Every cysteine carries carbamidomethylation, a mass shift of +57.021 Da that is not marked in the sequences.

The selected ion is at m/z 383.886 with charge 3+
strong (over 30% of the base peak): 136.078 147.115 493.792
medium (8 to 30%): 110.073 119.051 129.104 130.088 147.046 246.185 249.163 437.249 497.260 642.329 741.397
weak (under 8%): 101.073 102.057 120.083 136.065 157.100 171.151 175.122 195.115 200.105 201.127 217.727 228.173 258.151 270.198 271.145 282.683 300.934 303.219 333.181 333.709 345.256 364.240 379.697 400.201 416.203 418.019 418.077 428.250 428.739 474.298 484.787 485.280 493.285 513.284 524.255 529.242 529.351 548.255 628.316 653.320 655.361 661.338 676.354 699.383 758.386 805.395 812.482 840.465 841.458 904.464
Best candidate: YLRQDEVVK, probability 0.99
Mods: none | Formula: C51H84N14O16 | Monoisotopic mass: 1148.6190 Da | Cleavages seen: 6 of 8 | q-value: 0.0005 | Measured neutral mass: 1148.636 Da | Order not fixed by the main ion series: R3-D5
Fragment assignments: Y immonium (136.078); y8++ (493.792); y1 (147.115); y1-H2O (129.104); y1-NH3 (130.088); y7++ (437.249); a2 (249.163); y2 (246.185); internal-RQDE (529.242); y8-NH3++ (485.280); b6 (805.395); E immonium (102.057); y3 (345.256); internal-LRQD (513.284); y8-H2O++ (484.787); Q immonium (101.073); internal-RQD (400.201); y2-H2O (228.173); y4 (474.298); b5 (676.354); y7-NH3++ (428.739); b7 (904.464); internal-LR (270.198); y6-H2O (699.383)

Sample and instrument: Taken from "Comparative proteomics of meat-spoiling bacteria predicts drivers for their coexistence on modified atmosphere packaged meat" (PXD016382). Enzyme: trypsin. Acquisition details: instrument Q Exactive HF-X, fragmentation HCD.